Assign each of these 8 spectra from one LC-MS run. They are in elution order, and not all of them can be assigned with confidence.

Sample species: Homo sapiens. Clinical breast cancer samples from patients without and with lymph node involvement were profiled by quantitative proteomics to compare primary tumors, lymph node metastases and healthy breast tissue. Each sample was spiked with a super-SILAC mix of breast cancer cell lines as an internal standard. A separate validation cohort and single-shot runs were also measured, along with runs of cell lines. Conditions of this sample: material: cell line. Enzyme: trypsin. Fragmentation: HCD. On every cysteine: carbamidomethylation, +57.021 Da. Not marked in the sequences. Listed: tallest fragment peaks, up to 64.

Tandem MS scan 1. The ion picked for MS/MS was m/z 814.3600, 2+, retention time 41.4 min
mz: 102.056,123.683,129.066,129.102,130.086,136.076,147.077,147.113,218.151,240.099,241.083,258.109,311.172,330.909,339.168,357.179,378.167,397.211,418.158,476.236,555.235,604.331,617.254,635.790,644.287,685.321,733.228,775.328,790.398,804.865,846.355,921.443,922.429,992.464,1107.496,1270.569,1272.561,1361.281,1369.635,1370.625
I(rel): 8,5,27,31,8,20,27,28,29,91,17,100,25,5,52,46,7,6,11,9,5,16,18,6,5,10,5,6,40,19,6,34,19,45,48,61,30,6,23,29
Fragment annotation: y1+ = 147.113, y2+ = 218.151, y4+ = 476.236, y5+ = 604.331, y7+ = 790.398, y8+ = 921.443, y9+ = 992.464, y10+ = 1107.496, y11+ = 1270.569, y11++ = 635.790, y12+ = 1369.635, y12++ = 685.321, b2+ = 258.109, b3+ = 357.179, y1-H2O+ = 129.102, y1-NH3+ = 130.086, b2-H2O+ = 240.099, b2-NH3+ = 241.083, b3-H2O+ = 339.168, b5-H2O+ = 617.254, a1+ = 102.056, parent-H2O++ = 804.865, int. VYD = 378.167, imm(Y) = 136.076
Putative peptide: EQVYDAMGEKEEAK isolated at M+1
Match confidence: 90%
Explained intensity: 78%

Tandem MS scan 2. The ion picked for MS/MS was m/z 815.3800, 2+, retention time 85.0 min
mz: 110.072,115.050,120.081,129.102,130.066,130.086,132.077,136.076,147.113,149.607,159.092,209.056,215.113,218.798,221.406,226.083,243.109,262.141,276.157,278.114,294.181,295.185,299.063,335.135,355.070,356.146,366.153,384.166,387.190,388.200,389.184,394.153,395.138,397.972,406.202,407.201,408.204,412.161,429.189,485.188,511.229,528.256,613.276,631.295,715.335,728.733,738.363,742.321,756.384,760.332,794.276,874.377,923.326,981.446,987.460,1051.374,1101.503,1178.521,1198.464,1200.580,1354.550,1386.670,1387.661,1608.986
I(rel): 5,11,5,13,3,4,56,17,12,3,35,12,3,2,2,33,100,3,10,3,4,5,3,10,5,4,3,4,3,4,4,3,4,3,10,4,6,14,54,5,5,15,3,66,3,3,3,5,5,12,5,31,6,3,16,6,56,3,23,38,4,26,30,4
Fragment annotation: y1+ = 147.113, y2+ = 276.157, y5+ = 631.295, y6+ = 760.332, y7+ = 874.377, y8+ = 987.460, y9+ = 1101.503, y10+ = 1200.580, y11+ = 1386.670, b2+ = 243.109, b3+ = 429.189, b4+ = 528.256, y1-H2O+ = 129.102, y1-NH3+ = 130.086, y3-H2O+ = 387.190, y5-H2O+ = 613.276, y6-H2O+ = 742.321, b2-NH3+ = 226.083, b3-NH3+ = 412.161, b4-NH3+ = 511.229, b6-NH3+ = 738.363, b8-NH3+ = 981.446, a2+ = 215.113, int. EPE = 356.146, int. EPEE = 485.188, imm(W) = 159.092
Putative peptide: NQWVNLNEPEEEK isolated at M+1
Match confidence: 90%
Explained intensity: 67%

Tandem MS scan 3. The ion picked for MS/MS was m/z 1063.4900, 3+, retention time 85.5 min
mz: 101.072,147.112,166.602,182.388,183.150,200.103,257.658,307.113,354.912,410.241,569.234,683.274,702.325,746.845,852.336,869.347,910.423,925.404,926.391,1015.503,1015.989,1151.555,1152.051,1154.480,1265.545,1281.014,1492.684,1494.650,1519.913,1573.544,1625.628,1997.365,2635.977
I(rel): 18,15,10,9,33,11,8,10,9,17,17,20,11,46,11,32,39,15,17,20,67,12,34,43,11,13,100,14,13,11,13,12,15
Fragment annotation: y1+ = 147.112, y8+ = 925.404, y11+ = 1154.480, y14+ = 1492.684, y14++ = 746.845, y17++ = 910.423, y19++ = 1015.503, y22++ = 1151.555, b5-NH3+ = 569.234, b6-NH3+ = 683.274, b7-NH3+ = 869.347, b8-NH3+ = 926.391, a1+ = 101.072, int. AQ = 200.103, int. QPIA = 410.241, y22++ isotope = 1152.051
Putative peptide: QTNNQNWGSQPIAQQPLQGGDHSGNYGYK isolated at M+1
Match confidence: 15%
Alternative assignments: QTN(+0.98)NQNWGSQPIAQQPLQGGDHSGNYGYK [15%]; QTNNQNWGSQ(+0.98)PIAQQPLQGGDHSGNYGYK [10%]; QTNNQN(+0.98)WGSQPIAQQPLQGGDHSGNYGYK [10%]

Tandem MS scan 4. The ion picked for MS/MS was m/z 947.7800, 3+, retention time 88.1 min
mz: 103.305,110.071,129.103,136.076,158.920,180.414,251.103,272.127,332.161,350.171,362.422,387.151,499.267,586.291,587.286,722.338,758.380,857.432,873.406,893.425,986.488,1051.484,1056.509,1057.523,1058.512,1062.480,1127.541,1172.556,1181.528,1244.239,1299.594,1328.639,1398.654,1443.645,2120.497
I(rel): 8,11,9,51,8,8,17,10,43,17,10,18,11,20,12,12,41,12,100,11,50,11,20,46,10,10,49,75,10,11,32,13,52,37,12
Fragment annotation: y4+ = 499.267, y5+ = 586.291, y7+ = 758.380, y8+ = 873.406, y9+ = 986.488, y10+ = 1057.523, y11+ = 1172.556, y13+ = 1328.639, y14+ = 1443.645, y14++ = 722.338, y18++ = 893.425, b2+ = 251.103, b3+ = 350.171, b9+ = 1056.509, b10+ = 1127.541, b12+ = 1299.594, b13+ = 1398.654, y1-H2O+ = 129.103, y23-NH3++ = 1181.528, b3-H2O+ = 332.161, int. AEAN(+0.98) = 387.151, imm(H) = 110.071, imm(Y) = 136.076
Putative peptide: YSVLQQHAEAN(+0.98)GVDGVDALDTASHTNK
Match confidence: 99%
Explained intensity: 86%

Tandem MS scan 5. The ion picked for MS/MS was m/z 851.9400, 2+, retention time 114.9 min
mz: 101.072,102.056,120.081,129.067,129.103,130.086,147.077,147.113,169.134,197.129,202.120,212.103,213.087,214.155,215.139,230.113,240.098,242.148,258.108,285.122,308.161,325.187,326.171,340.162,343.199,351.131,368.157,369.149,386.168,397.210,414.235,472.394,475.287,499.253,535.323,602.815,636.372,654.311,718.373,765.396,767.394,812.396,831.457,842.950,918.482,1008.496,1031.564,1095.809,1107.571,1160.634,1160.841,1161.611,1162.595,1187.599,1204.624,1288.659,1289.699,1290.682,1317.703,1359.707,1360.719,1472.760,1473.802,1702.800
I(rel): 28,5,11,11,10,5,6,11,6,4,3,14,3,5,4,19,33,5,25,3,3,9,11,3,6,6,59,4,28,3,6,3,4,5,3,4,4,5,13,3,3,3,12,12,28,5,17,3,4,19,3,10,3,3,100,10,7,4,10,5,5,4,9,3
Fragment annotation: y1+ = 147.113, y4+ = 475.287, y6+ = 718.373, y7+ = 831.457, y8+ = 918.482, y9+ = 1031.564, y11+ = 1288.659, y12+ = 1359.707, b2+ = 230.113, b3+ = 343.199, b4+ = 414.235, y1-H2O+ = 129.103, y1-NH3+ = 130.086, b2-H2O+ = 212.103, b2-NH3+ = 213.087, b3-H2O+ = 325.187, b3-NH3+ = 326.171, b4-NH3+ = 397.210, b6-NH3+ = 654.311, b7-NH3+ = 767.394, a1+ = 101.072, a2+ = 202.120, parent-NH3++ = 842.950, imm(E) = 102.056, y12+ isotope = 1360.719
Putative peptide: QTLAQELSLNESQIK isolated at M+1
Match confidence: 90%
Explained intensity: 37%

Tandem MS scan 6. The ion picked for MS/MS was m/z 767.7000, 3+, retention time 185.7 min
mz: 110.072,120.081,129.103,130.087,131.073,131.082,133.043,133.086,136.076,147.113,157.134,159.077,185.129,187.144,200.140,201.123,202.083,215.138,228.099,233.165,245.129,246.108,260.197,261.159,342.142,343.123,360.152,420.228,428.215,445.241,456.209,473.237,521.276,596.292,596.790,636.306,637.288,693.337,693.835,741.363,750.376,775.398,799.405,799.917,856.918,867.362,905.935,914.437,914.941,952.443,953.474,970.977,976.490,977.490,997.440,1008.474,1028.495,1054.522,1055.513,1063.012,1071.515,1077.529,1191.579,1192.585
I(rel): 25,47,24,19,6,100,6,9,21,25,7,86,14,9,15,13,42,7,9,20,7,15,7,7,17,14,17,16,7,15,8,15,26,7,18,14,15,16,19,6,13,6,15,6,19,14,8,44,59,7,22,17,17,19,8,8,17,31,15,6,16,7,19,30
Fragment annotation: y1+ = 147.113, y2+ = 260.197, y3+ = 420.228, y4+ = 521.276, y5+ = 636.306, y8+ = 953.474, y9+ = 1054.522, y10+ = 1191.579, y10++ = 596.292, y12++ = 693.337, y14++ = 799.405, y15++ = 856.918, y16++ = 914.437, y17++ = 970.977, y19++ = 1071.515, b2+ = 159.077, b3+ = 246.108, b4+ = 360.152, b5+ = 473.237, y1-H2O+ = 129.103, y1-NH3+ = 130.087, y13-NH3++ = 741.363, y16-NH3++ = 905.935, y19-NH3++ = 1063.012, b3-H2O+ = 228.099, b4-H2O+ = 342.142, b4-NH3+ = 343.123, b5-NH3+ = 456.209, b14-H2O++ = 693.835, a2+ = 131.082, a5+ = 445.241, int. SN = 202.083, int. FL-CO = 233.165, int. FL = 261.159, imm(H) = 110.072, imm(F) = 120.081, imm(C(cam)) = 133.043, y10++ isotope = 596.790, y16++ isotope = 914.941, y10+ isotope = 1192.585
Putative peptide: SASNIDDVLGHHTGFLDTCLK isolated at M+1
Match confidence: 80%
Alternative assignments: SASN(+0.98)IDDVLGHHTGFLDTCLK [10%]
Deamidation and a 13C precursor both add about 1 Da.

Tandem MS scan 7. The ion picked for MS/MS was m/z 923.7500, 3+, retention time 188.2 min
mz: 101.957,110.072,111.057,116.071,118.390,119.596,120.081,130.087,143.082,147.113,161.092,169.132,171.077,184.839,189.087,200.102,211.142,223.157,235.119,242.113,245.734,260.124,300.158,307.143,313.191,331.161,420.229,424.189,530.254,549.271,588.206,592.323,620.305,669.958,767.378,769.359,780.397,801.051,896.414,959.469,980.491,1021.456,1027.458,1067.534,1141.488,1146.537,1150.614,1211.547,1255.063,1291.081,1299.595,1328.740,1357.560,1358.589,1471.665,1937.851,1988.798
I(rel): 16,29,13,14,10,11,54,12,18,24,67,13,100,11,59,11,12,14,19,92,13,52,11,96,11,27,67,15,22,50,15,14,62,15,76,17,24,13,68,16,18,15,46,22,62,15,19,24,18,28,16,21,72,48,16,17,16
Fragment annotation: y1+ = 147.113, y2+ = 307.143, y3+ = 420.229, y4+ = 549.271, y5+ = 620.305, y6+ = 767.378, y7+ = 896.414, y8+ = 1027.458, y9+ = 1141.488, y11+ = 1357.560, y22++ = 1255.063, b2+ = 189.087, b3+ = 260.124, b4+ = 331.161, b6+ = 530.254, b8+ = 780.397, y1-NH3+ = 130.087, b2-H2O+ = 171.077, b3-H2O+ = 242.113, a2+ = 161.092, int. AA = 143.082, int. AQ = 200.102, int. HP = 235.119, imm(H) = 110.072, imm(F) = 120.081
Putative peptide: TSAAQAIHPGCGFLSENMEFAELCK isolated at M+1
Match confidence: 40%
Alternative assignments: TSAAQ(+0.98)AIHPGCGFLSENMEFAELCK [30%]; TSAAQAIHPGCGFLSEN(+0.98)MEFAELCK [15%]

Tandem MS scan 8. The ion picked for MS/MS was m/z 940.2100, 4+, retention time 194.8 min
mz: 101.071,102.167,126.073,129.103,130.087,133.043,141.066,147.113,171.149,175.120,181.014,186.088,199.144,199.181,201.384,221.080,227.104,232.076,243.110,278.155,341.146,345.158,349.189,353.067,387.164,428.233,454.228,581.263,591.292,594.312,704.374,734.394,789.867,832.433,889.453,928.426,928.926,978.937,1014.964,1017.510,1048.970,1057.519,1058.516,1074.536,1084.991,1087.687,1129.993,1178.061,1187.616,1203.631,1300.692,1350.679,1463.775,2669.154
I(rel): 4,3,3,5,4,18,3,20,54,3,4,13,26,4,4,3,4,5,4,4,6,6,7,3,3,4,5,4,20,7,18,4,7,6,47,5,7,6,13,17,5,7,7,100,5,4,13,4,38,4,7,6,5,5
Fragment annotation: y1+ = 147.113, y2+ = 278.155, y3+ = 349.189, y5+ = 591.292, y6+ = 704.374, y7+ = 832.433, y8+ = 889.453, y9+ = 1017.510, y10+ = 1074.536, y11+ = 1187.616, y11++ = 594.312, y12+ = 1300.692, b2+ = 199.144, y1-H2O+ = 129.103, y1-NH3+ = 130.087, y10-NH3+ = 1057.519, a2+ = 171.149, int. GQ = 186.088, int. PE = 227.104, int. AC = 232.076, int. NQ = 243.110, int. PEN = 341.146, int. CAL = 345.158, int. PENL = 454.228, imm(Q) = 101.071, imm(C(cam)) = 133.043, y10-NH3+ isotope = 1058.516
Putative peptide: VVPENLGLQEGTHELCYNTACALIGQGQLNQAMK isolated at M+1
Match confidence: 70%
Alternative assignments: VVPENLGLQEGTHELCYN(+0.98)TACALIGQGQLNQAMK [10%]; VVPEN(+0.98)LGLQEGTHELCYNTACALIGQGQLNQAMK [10%]